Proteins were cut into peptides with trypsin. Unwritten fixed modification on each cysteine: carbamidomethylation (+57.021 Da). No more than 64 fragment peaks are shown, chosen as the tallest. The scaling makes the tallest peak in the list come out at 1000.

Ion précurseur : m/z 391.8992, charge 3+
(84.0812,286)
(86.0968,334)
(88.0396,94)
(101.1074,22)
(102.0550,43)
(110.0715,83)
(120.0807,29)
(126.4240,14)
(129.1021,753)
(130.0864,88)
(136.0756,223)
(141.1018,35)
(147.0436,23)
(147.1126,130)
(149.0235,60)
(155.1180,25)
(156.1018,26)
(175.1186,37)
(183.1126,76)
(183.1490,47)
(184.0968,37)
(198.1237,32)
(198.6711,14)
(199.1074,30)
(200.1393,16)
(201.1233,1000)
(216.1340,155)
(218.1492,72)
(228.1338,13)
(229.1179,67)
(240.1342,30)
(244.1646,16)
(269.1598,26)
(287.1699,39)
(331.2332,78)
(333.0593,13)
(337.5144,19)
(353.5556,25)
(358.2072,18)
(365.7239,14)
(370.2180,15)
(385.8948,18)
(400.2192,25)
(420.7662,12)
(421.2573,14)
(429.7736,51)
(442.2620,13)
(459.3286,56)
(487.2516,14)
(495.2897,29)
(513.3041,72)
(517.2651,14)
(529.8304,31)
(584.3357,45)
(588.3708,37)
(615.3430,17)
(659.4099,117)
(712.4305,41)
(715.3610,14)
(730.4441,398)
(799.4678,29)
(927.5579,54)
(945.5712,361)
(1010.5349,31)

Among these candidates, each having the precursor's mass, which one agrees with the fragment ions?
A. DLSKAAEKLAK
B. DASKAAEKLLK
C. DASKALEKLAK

A (DLSKAAEKLAK).

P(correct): 0.99
Ion assignments: 147.11: y1 | 218.15: y2 | 331.23: y3 | 459.33: y4 | 588.37: y5 | 659.41: y6 | 730.44: y7 | 365.72: y7++ | 429.77: y8++ | 945.57: y9 | 529.83: y10++ | 353.56: y10+++ | 229.12: b2 | 715.36: b7 | 129.10: y1-H2O | 130.09: y1-NH3 | 200.14: y2-H2O | 712.43: y7-H2O | 420.77: y8-H2O++ | 421.26: y8-NH3++ | 927.56: y9-H2O | 88.04: a1 | 201.12: a2 | 385.89: parent-H2O+++ | 198.12: SK-H2O internal | 216.13: SK internal | 269.16: SKA-H2O internal | 287.17: SKA internal | 358.21: SKAA internal | 400.22: KAAE internal | 442.26: AEKL internal | 84.08: imm(K-NH3) | 86.10: imm(L/I) | 101.11: imm(K) | 102.06: imm(E)